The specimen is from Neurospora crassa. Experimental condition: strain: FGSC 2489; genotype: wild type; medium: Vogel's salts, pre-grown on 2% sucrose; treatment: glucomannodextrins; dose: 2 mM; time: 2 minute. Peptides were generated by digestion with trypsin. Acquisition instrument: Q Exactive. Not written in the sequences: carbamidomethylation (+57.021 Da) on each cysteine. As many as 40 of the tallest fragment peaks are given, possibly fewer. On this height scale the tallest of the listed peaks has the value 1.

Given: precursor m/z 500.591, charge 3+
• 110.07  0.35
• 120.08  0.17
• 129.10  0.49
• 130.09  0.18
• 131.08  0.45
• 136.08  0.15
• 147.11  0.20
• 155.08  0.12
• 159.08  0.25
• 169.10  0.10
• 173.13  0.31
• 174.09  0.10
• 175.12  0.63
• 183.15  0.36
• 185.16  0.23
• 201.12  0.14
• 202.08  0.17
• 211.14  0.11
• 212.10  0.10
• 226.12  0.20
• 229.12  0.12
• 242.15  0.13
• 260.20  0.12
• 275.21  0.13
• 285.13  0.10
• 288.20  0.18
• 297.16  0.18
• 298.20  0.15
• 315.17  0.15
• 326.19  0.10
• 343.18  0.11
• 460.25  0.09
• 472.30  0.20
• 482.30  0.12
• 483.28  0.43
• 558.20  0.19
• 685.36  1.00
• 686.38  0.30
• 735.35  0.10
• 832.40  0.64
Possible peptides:
#1 SALDAPIPSEEDKK [0.90]
Modified residues: none; Elemental formula: C64H106N16O25; Share of listed intensity explained: 28%; Backbone bonds with an ion: 5 of 13; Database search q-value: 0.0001; Protein: Large ribosomal subunit protein uL5m (mrpl7, Q1K6P0); Position in protein: 54-67; Organism: Neurospora crassa
Peaks accounted for: 832.40 (y7), 129.10 (y1-H2O), 131.08 (a2), 159.08 (b2), 147.11 (y1), 558.20 (int(PSEED)), 130.09 (y1-NH3), 275.21 (y2), 735.35 (y6)